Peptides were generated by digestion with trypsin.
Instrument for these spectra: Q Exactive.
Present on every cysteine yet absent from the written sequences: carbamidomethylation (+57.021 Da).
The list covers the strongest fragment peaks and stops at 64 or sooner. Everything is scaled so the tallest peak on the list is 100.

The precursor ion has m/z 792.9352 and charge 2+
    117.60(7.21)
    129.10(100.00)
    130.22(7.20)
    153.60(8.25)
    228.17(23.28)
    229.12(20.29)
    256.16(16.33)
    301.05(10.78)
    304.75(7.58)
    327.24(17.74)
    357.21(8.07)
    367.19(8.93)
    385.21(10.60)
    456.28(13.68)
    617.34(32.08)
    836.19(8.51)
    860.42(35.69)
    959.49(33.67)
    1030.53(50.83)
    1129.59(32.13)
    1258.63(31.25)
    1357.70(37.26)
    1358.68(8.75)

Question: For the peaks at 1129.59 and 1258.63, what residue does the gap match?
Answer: The separation is 129.04, consistent with glutamate (E) at residue mass 129.04.

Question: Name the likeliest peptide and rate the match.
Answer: VKVEVAVQDSQVQR
Probability correct: 99%
Next best: none

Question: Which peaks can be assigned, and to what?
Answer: 228.17 (b2+), 229.12 (VE internal), 327.24 (b3+), 357.21 (KVE internal), 456.28 (b4+), 617.34 (y5+), 860.42 (y7+), 959.49 (y8+), 1030.53 (y9+), 1129.59 (y10+), 1258.63 (y11+), 1357.70 (y12+)

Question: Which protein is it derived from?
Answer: Nitrogen regulatory protein PII (glnB, A0A0K2G9Q0), residues 59 to 72.